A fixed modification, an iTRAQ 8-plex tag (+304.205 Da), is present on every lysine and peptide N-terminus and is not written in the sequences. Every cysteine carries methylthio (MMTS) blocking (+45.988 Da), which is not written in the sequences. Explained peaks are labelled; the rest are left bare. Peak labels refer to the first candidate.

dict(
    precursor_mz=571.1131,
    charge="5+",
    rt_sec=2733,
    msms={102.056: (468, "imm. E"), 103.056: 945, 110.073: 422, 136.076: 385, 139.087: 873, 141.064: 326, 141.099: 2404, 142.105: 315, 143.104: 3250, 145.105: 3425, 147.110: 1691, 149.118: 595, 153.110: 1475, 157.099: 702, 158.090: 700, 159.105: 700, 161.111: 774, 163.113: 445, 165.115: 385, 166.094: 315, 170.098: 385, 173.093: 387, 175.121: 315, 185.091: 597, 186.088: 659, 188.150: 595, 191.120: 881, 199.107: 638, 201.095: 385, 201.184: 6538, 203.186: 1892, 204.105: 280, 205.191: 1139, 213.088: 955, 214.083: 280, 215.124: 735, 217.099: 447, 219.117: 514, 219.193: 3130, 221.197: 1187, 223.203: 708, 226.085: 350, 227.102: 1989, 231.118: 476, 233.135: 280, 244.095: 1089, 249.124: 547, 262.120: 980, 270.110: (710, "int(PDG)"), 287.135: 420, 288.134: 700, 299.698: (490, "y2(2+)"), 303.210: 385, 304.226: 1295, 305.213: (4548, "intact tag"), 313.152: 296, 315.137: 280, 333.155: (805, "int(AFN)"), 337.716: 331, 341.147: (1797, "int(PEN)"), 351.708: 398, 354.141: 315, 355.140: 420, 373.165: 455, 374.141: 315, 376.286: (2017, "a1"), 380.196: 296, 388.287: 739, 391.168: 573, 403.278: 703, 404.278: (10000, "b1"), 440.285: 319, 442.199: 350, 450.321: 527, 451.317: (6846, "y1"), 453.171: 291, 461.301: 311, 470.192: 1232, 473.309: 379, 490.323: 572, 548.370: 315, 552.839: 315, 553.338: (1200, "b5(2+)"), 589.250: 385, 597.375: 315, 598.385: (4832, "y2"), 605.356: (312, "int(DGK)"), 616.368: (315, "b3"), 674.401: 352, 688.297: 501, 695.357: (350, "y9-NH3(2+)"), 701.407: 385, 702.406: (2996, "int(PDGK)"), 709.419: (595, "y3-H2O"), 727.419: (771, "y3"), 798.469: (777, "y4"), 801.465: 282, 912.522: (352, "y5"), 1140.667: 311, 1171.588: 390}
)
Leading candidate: VPDGKPENEFAFNAEFK
How sure: 99%
Calculated mass: 2850.5320 Da
Explained intensity: 39%
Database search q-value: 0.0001
Neutral mass: 2850.529 Da

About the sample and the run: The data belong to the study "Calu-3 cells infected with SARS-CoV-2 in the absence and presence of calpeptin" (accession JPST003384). Organism of origin: Homo sapiens. Conditions of this sample: strain: Calu-3; material: cells. Digestion was done with trypsin. Spectra from TripleTOF 5600.